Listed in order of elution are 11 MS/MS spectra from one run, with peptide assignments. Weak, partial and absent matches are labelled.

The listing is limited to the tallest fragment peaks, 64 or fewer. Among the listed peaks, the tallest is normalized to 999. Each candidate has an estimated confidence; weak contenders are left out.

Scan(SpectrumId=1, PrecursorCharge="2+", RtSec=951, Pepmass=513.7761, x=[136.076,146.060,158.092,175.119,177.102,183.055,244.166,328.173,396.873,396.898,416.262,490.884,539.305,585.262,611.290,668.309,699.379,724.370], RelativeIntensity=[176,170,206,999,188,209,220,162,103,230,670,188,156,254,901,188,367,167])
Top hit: [Carbamidomethyl]-RNPADLQR (0.60)
Assignments: 158.09 is y1-NH3, 175.12 is y1, 328.17 is b2, 416.26 is y3, 611.29 is b5, 699.38 is y6, 724.37 is b6

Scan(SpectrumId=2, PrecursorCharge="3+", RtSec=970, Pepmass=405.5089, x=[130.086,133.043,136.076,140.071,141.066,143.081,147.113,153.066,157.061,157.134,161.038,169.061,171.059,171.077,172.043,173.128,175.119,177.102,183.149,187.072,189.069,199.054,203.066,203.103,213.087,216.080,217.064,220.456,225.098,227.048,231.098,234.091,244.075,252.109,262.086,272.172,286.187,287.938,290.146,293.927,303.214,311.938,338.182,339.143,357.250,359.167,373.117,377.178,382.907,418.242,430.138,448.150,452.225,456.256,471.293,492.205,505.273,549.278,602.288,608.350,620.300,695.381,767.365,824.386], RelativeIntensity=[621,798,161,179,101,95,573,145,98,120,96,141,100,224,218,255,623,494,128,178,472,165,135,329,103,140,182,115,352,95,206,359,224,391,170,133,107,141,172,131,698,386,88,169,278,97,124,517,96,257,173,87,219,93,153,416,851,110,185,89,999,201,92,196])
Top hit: C[Carbamidomethyl]TEGFN[Deamidated]SDRK (0.99)
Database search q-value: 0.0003
Assignments: 130.09 is y1-NH3, 133.04 is a1, 147.11 is y1, 169.06 is int. EG-H2O, 187.07 is int. EG, 203.07 is int. N[Deamidated]S, 203.10 is int. TE-CO, 213.09 is int. TE-H2O, 231.10 is int. TE, 234.09 is a2, 244.08 is b2-H2O, 262.09 is b2, 286.19 is y2-NH3, 303.21 is y2, 359.17 is int. SDR, 373.12 is b3-H2O, 418.24 is y3, 430.14 is b4-H2O, 448.15 is b4, 505.27 is y4, 602.29 is y5-H2O, 620.30 is y5, 767.37 is y6, 824.39 is y7

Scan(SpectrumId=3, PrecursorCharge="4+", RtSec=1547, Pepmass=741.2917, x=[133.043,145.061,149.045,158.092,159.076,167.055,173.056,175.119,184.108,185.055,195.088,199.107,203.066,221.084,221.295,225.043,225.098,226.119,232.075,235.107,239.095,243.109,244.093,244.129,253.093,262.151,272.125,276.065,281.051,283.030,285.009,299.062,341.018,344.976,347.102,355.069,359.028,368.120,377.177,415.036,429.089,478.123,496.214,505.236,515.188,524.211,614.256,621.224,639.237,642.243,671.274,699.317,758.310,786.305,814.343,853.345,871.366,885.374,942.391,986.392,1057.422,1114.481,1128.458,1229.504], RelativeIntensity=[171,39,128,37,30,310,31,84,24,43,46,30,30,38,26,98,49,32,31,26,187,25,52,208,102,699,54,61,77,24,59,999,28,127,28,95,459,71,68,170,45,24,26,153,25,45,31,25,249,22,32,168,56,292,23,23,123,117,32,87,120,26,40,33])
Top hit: [Carbamidomethyl]-DVDHDFVGDAC[Carbamidomethyl]DSDQDKDGDGHQDSR (0.90)
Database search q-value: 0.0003
Assignments: 133.04 is imm(C(cam)), 145.06 is a1, 158.09 is y1-NH3, 173.06 is b1, 175.12 is y1, 185.06 is int. DS-H2O, 195.09 is int. GH, 203.07 is int. DS, 225.10 is int. DH-CO, 232.08 is int. AC[Carbamidomethyl], 244.09 is int. DQ, 244.13 is a2, 253.09 is int. DH, 262.15 is y2, 272.13 is b2, 276.07 is int. C[Carbamidomethyl]D, 347.10 is int. DAC[Carbamidomethyl], 368.12 is int. DHD, 377.18 is y3, 478.12 is int. C[Carbamidomethyl]DSD, 496.21 is a4, 505.24 is y4, 515.19 is int. DHDF, 524.21 is b4, 621.22 is b5-H2O, 639.24 is b5, 699.32 is y6, 758.31 is a6, 786.31 is b6, 814.34 is y7, 871.37 is y8, 885.37 is b7, 942.39 is b8, 986.39 is y9, 1057.42 is b9, 1114.48 is y10, 1128.46 is b10, 1229.50 is y11

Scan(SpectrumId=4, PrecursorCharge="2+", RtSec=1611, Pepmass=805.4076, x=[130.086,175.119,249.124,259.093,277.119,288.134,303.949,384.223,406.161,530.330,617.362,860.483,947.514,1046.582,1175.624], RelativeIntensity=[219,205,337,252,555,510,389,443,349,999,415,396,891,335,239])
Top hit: GTFEEVSGSVSPGTKK (0.90)
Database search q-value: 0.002
Assignments: 130.09 is y1-NH3, 249.12 is int. TF, 259.09 is int. EE, 277.12 is int. FE, 288.13 is b3-H2O, 384.22 is int. PGTK, 406.16 is int. FEE, 530.33 is y5, 617.36 is y6, 860.48 is y9, 947.51 is y10, 1046.58 is y11, 1175.62 is y12

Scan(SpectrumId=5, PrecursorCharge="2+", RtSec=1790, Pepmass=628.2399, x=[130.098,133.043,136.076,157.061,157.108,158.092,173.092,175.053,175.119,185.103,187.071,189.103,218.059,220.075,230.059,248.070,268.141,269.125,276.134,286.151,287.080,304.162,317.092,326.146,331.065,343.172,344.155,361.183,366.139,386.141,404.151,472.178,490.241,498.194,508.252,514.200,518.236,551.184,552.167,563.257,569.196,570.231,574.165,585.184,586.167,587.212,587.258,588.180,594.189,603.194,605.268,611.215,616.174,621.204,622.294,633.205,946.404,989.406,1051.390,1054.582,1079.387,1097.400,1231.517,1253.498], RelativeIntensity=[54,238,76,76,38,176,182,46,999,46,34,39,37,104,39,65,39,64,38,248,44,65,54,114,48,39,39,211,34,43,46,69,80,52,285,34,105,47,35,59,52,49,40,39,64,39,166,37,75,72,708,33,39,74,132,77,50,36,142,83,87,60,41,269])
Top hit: no reliable match

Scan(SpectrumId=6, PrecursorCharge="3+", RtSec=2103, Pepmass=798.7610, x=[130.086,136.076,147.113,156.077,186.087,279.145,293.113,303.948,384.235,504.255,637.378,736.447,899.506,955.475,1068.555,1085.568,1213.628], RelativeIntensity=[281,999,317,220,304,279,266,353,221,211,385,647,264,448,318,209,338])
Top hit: [Carbamidomethyl]-GLRPGVVYEGQLISVQHYGHK (0.70)
Assignments: 130.09 is y1-NH3, 136.08 is imm(Y), 147.11 is y1, 186.09 is int. GQ, 293.11 is int. YE, 384.24 is b3, 504.26 is y4, 637.38 is b6, 736.45 is b7, 899.51 is b8, 955.48 is y8, 1068.56 is y9, 1085.57 is b10, 1213.63 is b11

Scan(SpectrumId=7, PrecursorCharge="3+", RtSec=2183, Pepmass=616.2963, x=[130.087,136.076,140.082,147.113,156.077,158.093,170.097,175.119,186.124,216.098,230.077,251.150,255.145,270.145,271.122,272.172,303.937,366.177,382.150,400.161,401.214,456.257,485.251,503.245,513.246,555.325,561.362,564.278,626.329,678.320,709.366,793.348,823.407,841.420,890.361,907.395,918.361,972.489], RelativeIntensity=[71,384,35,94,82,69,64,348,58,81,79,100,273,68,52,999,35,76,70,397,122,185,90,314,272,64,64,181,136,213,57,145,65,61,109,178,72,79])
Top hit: FDHLITNVNDNYQ[Deamidated]PR (0.99)
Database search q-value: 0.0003
Assignments: 136.08 is imm(Y), 158.09 is y1-NH3, 175.12 is y1, 216.10 is int. TN, 230.08 is int. ND, 251.15 is int. HL, 255.15 is y2-NH3, 272.17 is y2, 366.18 is int. DHL, 382.15 is b3-H2O, 400.16 is b3, 401.21 is y3, 485.25 is a4, 513.25 is b4, 564.28 is y4, 626.33 is b5, 678.32 is y5, 709.37 is b6-H2O, 793.35 is y6, 823.41 is b7-H2O, 841.42 is b7, 890.36 is y7-NH3, 907.40 is y7

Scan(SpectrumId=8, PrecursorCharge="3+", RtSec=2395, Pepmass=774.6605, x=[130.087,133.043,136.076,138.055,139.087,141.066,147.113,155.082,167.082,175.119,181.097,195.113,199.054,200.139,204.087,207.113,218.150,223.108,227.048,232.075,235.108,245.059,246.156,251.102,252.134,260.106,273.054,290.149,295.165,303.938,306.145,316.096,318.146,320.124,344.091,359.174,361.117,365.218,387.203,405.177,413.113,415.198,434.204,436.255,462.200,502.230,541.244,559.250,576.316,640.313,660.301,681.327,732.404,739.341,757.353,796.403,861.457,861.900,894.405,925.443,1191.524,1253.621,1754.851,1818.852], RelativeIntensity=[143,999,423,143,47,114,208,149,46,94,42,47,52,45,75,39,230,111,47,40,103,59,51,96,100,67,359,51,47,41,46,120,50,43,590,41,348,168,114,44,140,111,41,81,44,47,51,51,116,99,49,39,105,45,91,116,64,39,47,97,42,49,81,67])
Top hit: C[Pyro-carbamidomethyl]EAC[Carbamidomethyl]PPGYSGPTHEGVGM[Oxidation]AFAK (0.40)
Assignments: 130.09 is y1-NH3, 133.04 is imm(C(cam)), 136.08 is imm(Y), 147.11 is y1, 200.14 is y2-H2O, 218.15 is y2, 245.06 is a2, 252.13 is int. PPG, 273.05 is b2, 290.15 is int. AFA, 316.10 is a3, 318.15 is int. PGY, 344.09 is b3, 361.12 is int. EAC[Carbamidomethyl], 365.22 is y3, 405.18 is int. PGYS, 415.20 is int. PPGY, 436.26 is y4, 462.20 is int. PGYSG, 502.23 is int. PPGYS, 559.25 is int. PPGYSG, 576.32 is y6-CH4SO, 640.31 is y6, 660.30 is y19^3+, 732.40 is y8-CH4SO, 796.40 is y8, 925.44 is y9, 1253.62 is y13-CH4SO, 1754.85 is y18-CH4SO, 1818.85 is y18

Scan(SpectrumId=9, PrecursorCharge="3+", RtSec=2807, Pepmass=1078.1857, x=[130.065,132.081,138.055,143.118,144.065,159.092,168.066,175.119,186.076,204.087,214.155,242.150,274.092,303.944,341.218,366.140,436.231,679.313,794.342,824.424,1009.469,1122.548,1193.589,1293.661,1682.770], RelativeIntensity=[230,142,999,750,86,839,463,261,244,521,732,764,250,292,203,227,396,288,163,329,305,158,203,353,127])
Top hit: [Carbamidomethyl]-LAVTTHGSPC[Carbamidomethyl]LVWASSDAEALSKDQDFNR (0.35)
Assignments: 143.12 is a1, 159.09 is imm(W), 175.12 is y1, 214.16 is a2, 242.15 is b2, 341.22 is b3, 436.23 is y3, 679.31 is y5, 794.34 is y6, 824.42 is b8, 1009.47 is y8, 1122.55 is y9, 1193.59 is y10, 1293.66 is b12, 1682.77 is y15

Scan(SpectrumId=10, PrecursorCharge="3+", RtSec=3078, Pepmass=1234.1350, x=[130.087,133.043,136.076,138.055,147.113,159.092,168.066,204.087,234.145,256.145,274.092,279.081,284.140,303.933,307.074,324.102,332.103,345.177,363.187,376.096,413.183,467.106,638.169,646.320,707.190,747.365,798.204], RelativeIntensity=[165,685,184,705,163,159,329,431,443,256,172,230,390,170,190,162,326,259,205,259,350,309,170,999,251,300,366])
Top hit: C[Pyro-carbamidomethyl]YC[Carbamidomethyl]GNC[Carbamidomethyl]YC[Carbamidomethyl]EAGWHGDKC[Carbamidomethyl]EFQC[Carbamidomethyl]DITPWESK (0.40)
Assignments: 130.09 is y1-NH3, 133.04 is imm(C(cam)), 136.08 is imm(Y), 147.11 is y1, 159.09 is imm(W), 234.15 is y2, 256.15 is int. PW-CO, 279.08 is a2, 284.14 is int. PW, 307.07 is b2, 324.10 is int. YC[Carbamidomethyl], 332.10 is int. C[Carbamidomethyl]GN, 345.18 is y3-H2O, 363.19 is y3, 413.18 is int. PWE, 467.11 is b3, 638.17 is b5, 646.32 is y5, 747.37 is y6, 798.20 is b6

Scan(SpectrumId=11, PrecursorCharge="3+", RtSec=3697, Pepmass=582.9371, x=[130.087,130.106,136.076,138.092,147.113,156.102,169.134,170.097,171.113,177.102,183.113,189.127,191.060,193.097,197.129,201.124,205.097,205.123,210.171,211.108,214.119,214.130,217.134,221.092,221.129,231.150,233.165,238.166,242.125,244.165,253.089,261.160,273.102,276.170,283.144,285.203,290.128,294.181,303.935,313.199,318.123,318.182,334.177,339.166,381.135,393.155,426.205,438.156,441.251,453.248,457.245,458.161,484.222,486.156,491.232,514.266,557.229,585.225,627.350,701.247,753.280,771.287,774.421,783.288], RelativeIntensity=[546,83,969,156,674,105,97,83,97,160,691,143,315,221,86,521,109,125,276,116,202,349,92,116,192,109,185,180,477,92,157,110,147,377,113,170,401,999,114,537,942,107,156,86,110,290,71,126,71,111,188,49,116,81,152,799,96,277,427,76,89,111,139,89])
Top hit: EVQGFESATFLGYFK with an aluminium ion in place of three protons (+23.958 Da) (unlocalised) (0.90)
Assignments: 130.09 is y1-NH3, 136.08 is imm(Y), 147.11 is y1, 276.17 is y2-H2O, 294.18 is y2, 318.18 is int. FLG, 334.18 is int. LGY, 381.14 is b3, 438.16 is b4, 457.25 is y3, 514.27 is y4, 557.23 is a5, 585.23 is b5, 627.35 is y5, 774.42 is y6, 783.29 is b7-H2O

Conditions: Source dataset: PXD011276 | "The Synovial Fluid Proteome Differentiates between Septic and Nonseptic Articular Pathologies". The origin of the sample is Equus caballus. Recorded for this sample: material: synovial fluid; health: osteochondrosis; extract: ProteoMiner low-abundance protein enrichment, on-bead tryptic digest. Proteolytic enzyme: trypsin. Spectra from Q Exactive.